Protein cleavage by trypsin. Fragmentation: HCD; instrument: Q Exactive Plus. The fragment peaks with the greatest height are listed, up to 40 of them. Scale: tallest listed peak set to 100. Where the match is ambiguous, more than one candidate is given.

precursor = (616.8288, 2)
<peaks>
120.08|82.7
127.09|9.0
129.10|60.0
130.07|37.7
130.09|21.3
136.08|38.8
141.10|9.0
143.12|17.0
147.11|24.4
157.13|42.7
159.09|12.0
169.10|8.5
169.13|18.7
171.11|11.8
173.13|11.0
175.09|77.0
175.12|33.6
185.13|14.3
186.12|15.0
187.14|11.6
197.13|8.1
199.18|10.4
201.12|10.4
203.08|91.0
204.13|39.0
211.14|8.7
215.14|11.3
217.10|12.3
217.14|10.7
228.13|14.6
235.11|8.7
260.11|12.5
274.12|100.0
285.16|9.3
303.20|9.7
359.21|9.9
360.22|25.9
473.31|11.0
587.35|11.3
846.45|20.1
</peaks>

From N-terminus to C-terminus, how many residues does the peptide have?
12 residues in total.

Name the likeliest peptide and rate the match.
MAAIMQNLGVGK
Confidence: 99%
Other candidates: none

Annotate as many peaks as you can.
274.12 b3, 203.08 b2, 175.09 a2, 129.10 y1-H2O, 157.13 int. AI-CO, 204.13 y2, 360.22 y4, 147.11 y1, 130.09 y1-NH3, 846.45 y8, 143.12 int. LG-CO, 186.12 y2-H2O, 228.13 int. NL, 185.13 int. AI, 260.11 int. MQ, 171.11 int. LG, 587.35 y6, 473.31 y5, 303.20 y3, 285.16 int. NLG

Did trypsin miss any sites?
There are none.

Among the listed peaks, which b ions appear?
b2 and b3.

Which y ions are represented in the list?
y1, y2, y3, y4, y5, y6 and y8.